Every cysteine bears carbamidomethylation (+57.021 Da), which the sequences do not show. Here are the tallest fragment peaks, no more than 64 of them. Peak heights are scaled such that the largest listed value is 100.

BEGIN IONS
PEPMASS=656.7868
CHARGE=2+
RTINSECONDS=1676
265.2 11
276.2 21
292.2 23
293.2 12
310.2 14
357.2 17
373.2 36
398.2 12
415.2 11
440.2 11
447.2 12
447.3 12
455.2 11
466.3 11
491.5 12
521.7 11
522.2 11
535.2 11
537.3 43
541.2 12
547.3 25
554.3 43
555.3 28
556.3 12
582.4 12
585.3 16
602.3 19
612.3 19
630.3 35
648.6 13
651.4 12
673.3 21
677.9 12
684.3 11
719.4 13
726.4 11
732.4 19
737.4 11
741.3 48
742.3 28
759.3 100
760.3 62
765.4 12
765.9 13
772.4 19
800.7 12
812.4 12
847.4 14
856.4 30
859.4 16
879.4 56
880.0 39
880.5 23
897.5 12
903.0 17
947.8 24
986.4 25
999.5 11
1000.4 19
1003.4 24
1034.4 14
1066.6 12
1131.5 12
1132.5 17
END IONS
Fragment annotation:
310.2,y2
554.3,y4
357.2,b3
630.3,b6
759.3,b7
856.4,b8
1003.4,b9
1131.5,b10
292.2,y2-H2O
537.3,y4-NH3
612.3,b6-H2O
741.3,b7-H2O
986.4,b9-NH3
440.2,b4-H2O or y3-NH3
760.3,b7 13C
First choice: LNETGDEPFQY
P(correct): 99%
Alternatives: none found
Modified residues: none
Precursor error: -2.2 ppm
Backbone bonds with an ion: 6 of 10
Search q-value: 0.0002
Protein: Glutamine synthetase (GLUL, P15104)
Neutral mass: 1311.559 Da
Order not shown by the fragments: L1-E3, T4-D6

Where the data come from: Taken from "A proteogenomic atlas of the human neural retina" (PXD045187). Species of origin: Homo sapiens. Sample conditions: material: neural retina; clinical group: healthy (no visual impairment). Digestion protease: chymotrypsin. Acquisition was done on timsTOF Pro 2. Low-resolution MS/MS; allow 0.5 m/z on fragment masses.